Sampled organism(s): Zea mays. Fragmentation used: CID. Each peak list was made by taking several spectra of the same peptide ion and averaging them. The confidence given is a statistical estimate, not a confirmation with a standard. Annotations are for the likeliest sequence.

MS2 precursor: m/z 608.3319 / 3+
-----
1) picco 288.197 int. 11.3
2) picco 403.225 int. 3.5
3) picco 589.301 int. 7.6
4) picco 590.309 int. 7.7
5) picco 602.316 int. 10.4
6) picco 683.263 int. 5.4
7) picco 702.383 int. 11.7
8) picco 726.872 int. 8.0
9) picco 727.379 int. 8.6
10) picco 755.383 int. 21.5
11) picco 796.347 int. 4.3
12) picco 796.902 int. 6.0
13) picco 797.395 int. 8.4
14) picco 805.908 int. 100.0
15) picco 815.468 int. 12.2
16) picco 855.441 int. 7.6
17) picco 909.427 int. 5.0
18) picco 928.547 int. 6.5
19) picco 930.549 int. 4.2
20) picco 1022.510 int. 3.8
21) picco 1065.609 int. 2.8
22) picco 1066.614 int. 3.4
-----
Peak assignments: 288.197 [y2]; 403.225 [y3]; 589.301 [y4]; 602.316 [parent-H2O+++]; 702.383 [y5]; 726.872 [y12++]; 727.379 [y12++ 13C]; 755.383 [y13++]; 796.902 [y14-H2O++]; 797.395 [y14-NH3++]; 805.908 [y14++]; 815.468 [y6]; 855.441 [y15++]; 928.547 [y7]; 1065.609 [y8]; 1066.614 [y8 13C]
Hits: {"LVTGGTDNHLILWDLR": "99%"}
Chemical formula: C82H131N23O24
Monoisotopic mass: 1821.9737 Da
Matched intensity: 88%
Order taken from the database: G5-N8, L15-R16